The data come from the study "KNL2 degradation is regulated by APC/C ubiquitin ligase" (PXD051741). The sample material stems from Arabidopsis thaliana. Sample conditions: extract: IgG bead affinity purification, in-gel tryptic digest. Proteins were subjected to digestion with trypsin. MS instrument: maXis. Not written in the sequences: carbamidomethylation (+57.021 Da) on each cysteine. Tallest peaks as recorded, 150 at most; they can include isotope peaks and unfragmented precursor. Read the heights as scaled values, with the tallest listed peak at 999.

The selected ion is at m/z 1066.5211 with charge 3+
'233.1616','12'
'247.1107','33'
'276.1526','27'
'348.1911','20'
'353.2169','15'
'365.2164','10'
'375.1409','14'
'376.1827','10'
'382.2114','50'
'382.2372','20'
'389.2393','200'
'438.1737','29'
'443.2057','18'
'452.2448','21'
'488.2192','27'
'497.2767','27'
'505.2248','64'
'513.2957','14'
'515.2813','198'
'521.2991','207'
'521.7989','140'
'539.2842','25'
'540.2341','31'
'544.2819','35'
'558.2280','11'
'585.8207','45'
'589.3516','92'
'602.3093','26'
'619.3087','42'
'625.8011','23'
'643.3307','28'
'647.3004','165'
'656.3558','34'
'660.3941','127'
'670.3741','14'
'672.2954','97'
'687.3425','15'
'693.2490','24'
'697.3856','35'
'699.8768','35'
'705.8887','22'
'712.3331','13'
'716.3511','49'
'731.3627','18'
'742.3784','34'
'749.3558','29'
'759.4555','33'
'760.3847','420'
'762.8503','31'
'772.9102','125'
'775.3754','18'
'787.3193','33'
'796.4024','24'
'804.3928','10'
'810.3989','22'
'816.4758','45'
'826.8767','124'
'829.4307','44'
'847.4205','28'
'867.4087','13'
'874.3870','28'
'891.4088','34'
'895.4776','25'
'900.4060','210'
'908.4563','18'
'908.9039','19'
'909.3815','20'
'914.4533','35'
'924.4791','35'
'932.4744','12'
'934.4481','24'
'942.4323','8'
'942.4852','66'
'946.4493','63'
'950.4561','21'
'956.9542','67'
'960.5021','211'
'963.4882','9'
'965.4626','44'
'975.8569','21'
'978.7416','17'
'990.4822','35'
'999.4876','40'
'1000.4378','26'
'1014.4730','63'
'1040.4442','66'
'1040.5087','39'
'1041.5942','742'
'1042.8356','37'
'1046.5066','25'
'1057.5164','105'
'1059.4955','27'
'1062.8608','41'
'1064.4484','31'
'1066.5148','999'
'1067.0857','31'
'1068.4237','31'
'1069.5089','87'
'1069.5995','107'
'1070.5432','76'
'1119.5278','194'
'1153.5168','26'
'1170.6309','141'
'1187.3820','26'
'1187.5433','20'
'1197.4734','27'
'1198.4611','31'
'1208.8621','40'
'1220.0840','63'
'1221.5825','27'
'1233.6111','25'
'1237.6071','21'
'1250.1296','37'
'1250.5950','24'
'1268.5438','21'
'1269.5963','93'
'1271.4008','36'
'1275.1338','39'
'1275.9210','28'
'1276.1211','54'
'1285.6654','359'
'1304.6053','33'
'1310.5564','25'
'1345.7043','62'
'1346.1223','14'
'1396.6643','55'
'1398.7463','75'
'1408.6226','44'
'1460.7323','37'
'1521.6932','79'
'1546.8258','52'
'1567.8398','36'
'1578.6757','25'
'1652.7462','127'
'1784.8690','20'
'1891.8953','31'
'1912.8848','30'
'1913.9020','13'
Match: LASPDYLSICQCLMFLDEPQGVASILEK - secure, 99%
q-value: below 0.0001
Neutral mass: 3196.541 Da
Order not fixed by the main ion series: L1-Y6, C10-C12, P19-Q20, S24-I25, E27-K28
Fragment assignments: 276.1526 is y2, 389.2393 is y3, 589.3516 is y5, 660.3941 is y6, 759.4555 is y7, 816.4758 is y8, 1041.5942 is y10, 521.2991 is y10²⁺, 1170.6309 is y11, 585.8207 is y11²⁺, 1285.6654 is y12, 643.3307 is y12²⁺, 1398.7463 is y13, 699.8768 is y13²⁺, 895.4776 is y16²⁺, 1119.5278 is y19²⁺, 1276.1211 is y22²⁺, 647.3004 is b6, 760.3847 is b7, 847.4205 is b8, 960.5021 is b9, 1408.6226 is b12, 1521.6932 is b13, 1652.7462 is b14, 1912.8848 is b16, 742.3784 is b7-H2O, 942.4852 is b9-H2O, 619.3087 is a6, 1066.5148 is precursor³⁺, 376.1827 is internal FLD, 505.2248 is internal FLDE, 521.7989 is y10²⁺ iso1, 1913.9020 is b16 iso1